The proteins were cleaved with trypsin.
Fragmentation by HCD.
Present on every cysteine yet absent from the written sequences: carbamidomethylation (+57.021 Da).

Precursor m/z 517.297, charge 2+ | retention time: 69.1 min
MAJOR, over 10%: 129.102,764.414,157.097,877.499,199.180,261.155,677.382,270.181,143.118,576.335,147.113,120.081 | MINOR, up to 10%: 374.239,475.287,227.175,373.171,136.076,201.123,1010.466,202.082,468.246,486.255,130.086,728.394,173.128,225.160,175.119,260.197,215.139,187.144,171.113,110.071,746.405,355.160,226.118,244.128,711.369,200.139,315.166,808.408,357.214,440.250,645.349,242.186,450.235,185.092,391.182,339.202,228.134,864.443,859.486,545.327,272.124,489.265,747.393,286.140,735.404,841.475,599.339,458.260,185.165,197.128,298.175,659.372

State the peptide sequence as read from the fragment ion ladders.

The precursor sits at m/z 517.297 with charge 2+, so the neutral mass is 1032.579 Da.

From the C-terminus, the y series, with water plus one proton (19.018) as its origin:
y1 147.113: +128.095 = K
y2 261.155: +114.042 = N
y3 374.239: +113.084 = L/I
y4 475.287: +101.048 = T
y5 576.335: +101.048 = T
y6 677.382: +101.047 = T
y7 764.414: +87.032 = S
y8 877.499: +113.085 = L/I
Subtracting the last y ion from MH+: 156.09 = a gap, perhaps R, or G + V

b-ion series, N-terminus onward, starting at 1.007 (a proton):
b ion 157.097: +156.090 = a gap, perhaps R, or G + V
b ion 270.181: +113.084 = L/I
b ion 357.214: +87.033 = S
b ion 458.260: +101.046 = T

Putting the steps together: {156.090}LSTTTLNK. This is not a full sequence. Mass does not tell L from I, so L stands for either.

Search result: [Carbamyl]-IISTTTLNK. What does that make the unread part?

Gap 156.090 -> [Carbamyl]-I (156.090)
Whole peptide: calculated 1032.582 Da, measured 1032.579.

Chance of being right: 99%
Peak assignments: 129.10 is a1+ | 130.09 is y1-NH3+ | 147.11 is y1+ | 157.10 is b1+ | 173.13 is internal-IS-CO | 187.14 is internal-TL-CO | 197.13 is internal-TL-H2O | 200.14 is internal-LN-CO | 201.12 is internal-IS | 215.14 is internal-TL | 228.13 is internal-LN | 242.19 is a2+ | 244.13 is y2-NH3+ | 261.16 is y2+ | 270.18 is b2+ | 339.20 is b3-H2O+ | 357.21 is b3+ | 374.24 is y3+ | 391.18 is internal-STTT | 440.25 is b4-H2O+ | 458.26 is b4+ | 475.29 is y4+ | 576.34 is y5+ | 659.37 is y6-H2O+ | 677.38 is y6+ | 746.41 is y7-H2O+ | 747.39 is y7-NH3+ | 764.41 is y7+ | 859.49 is y8-H2O+ | 877.50 is y8+